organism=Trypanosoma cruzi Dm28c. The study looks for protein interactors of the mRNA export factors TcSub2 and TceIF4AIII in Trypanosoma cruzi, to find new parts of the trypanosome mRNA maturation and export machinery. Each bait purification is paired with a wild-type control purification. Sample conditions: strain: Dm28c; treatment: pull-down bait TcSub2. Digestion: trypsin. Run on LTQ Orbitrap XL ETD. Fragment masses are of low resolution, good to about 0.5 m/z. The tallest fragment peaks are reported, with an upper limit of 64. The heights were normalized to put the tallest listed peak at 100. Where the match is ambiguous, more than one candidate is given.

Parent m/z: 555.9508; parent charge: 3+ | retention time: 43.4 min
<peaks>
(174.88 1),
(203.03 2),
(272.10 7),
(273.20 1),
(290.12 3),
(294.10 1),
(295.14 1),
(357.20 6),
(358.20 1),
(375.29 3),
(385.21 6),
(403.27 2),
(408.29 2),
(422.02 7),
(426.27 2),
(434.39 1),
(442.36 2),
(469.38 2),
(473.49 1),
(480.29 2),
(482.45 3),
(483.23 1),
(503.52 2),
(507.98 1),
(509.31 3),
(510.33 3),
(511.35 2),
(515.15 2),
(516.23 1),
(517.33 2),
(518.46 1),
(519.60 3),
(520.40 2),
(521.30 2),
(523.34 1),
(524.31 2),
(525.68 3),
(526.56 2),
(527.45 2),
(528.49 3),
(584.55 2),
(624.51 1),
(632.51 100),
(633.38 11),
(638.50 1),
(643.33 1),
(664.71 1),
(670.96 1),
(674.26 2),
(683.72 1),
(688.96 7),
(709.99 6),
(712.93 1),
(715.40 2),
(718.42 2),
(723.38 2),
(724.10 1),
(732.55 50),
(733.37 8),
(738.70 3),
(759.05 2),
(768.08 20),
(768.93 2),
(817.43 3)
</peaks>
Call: MASIPEADNVVQHVR
P(correct): 99%
Runners-up: none
Chemical formula: C70H116N22O23S
Error: +0.1 ppm
Backbone bonds with an ion: 5 of 14
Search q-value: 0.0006
From protein: RRM domain-containing protein (TCDM_04390, V5B118)
Residues: 299-313
Order not fixed by the main ion series: P5-D8, N9-R15
Peak labels: b2 at 203.03, b3-H2O at 272.10, b3 at 290.12, b4-H2O at 385.21, y7^2 at 426.27, y11^2 at 632.51, y12^2 at 688.96, y13^2 at 732.55, y14^2 at 768.08